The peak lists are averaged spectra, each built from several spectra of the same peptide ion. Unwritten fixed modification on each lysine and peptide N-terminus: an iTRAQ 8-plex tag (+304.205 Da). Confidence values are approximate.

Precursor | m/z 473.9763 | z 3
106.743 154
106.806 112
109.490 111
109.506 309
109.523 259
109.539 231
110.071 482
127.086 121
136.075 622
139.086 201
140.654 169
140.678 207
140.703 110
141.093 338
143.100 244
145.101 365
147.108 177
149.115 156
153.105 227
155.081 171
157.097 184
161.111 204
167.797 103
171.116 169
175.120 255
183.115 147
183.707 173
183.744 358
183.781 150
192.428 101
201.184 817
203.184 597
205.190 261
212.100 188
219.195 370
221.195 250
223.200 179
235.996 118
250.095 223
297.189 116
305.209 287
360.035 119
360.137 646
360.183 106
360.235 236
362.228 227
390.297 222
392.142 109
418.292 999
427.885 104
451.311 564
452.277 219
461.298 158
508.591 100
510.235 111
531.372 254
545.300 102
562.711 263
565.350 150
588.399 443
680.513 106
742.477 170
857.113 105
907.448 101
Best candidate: LLGPGLNK (confidence 99%)
Mods: only the fixed ones
Formula: C51[13C]14H114N16[15N]2O16
Share of listed intensity explained: 20%
Residues the ladder does not order: P4-G5
What each peak is:
106.743 154 ?
106.806 112 ?
109.490 111 ?
109.506 309 ?
109.523 259 ?
109.539 231 ?
110.071 482 ?
127.086 121 ?
136.075 622 ?
139.086 201 ?
140.654 169 ?
140.678 207 ?
140.703 110 ?
141.093 338 ?
143.100 244 ?
145.101 365 ?
147.108 177 ?
149.115 156 ?
153.105 227 ?
155.081 171 ?
157.097 184 ?
161.111 204 ?
167.797 103 ?
171.116 169 ?
175.120 255 ?
183.115 147 ?
183.707 173 ?
183.744 358 ?
183.781 150 ?
192.428 101 ?
201.184 817 ?
203.184 597 ?
205.190 261 ?
212.100 188 ?
219.195 370 ?
221.195 250 ?
223.200 179 ?
235.996 118 ?
250.095 223 ?
297.189 116 ?
305.209 287 intact tag
360.035 119 ?
360.137 646 ?
360.183 106 ?
360.235 236 ?
362.228 227 ?
390.297 222 a1
392.142 109 ?
418.292 999 b1
427.885 104 ?
451.311 564 y1
452.277 219 ?
461.298 158 ?
508.591 100 ?
510.235 111 ?
531.372 254 b2
545.300 102 ?
562.711 263 ?
565.350 150 y2
588.399 443 b3
680.513 106 ?
742.477 170 b5
857.113 105 ?
907.448 101 ?

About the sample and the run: The biological source of the sample is Arabidopsis thaliana. The data were collected using HCD fragmentation.